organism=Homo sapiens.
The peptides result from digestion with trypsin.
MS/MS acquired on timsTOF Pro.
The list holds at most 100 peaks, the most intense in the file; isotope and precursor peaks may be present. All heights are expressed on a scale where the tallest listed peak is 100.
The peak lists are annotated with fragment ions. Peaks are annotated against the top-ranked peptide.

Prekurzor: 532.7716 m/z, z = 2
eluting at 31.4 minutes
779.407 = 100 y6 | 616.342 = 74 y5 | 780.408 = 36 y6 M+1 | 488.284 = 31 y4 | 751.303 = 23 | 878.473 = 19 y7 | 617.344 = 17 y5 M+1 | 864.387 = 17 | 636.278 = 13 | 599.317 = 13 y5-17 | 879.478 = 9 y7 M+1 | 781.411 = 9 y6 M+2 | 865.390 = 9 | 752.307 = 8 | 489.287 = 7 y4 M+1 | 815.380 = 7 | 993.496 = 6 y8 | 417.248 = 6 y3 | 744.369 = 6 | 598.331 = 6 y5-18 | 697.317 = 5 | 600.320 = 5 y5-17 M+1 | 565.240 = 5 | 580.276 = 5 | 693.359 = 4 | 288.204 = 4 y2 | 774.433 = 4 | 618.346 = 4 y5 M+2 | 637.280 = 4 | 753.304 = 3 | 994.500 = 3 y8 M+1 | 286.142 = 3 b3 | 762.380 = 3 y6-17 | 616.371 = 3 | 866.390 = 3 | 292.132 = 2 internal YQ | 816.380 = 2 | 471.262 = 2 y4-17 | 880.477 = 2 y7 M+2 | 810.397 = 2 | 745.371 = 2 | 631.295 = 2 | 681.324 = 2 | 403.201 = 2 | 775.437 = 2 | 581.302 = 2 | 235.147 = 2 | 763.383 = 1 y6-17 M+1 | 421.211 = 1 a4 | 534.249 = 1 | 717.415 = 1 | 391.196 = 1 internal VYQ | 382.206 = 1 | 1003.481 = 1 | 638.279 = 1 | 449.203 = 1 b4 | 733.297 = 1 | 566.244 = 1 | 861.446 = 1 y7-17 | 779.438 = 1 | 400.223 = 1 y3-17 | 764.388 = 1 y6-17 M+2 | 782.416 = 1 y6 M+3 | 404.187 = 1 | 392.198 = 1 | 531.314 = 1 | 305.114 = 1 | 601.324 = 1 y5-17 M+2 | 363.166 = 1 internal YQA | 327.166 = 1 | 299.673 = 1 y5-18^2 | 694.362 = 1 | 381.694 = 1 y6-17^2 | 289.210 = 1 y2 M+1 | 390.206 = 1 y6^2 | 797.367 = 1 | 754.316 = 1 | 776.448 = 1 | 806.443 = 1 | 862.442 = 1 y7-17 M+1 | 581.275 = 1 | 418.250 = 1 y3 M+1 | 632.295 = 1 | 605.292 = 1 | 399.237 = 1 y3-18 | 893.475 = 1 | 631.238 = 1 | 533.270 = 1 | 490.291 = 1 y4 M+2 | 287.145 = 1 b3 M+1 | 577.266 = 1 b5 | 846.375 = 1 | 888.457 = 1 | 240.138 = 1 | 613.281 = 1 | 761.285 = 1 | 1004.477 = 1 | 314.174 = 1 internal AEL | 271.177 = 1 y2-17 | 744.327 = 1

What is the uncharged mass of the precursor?
M = (m/z − 1.00728) × 2 = 1063.529 Da.

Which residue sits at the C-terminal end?
Arginine [R].

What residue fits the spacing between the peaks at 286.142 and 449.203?
Difference 163.061, in line with tyrosine (Y) (residue mass 163.063).

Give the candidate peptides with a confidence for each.
ADVYQAELR, very strong, 99%

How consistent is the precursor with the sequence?
The error is -1.1 ppm relative to the theoretical m/z of 532.7722.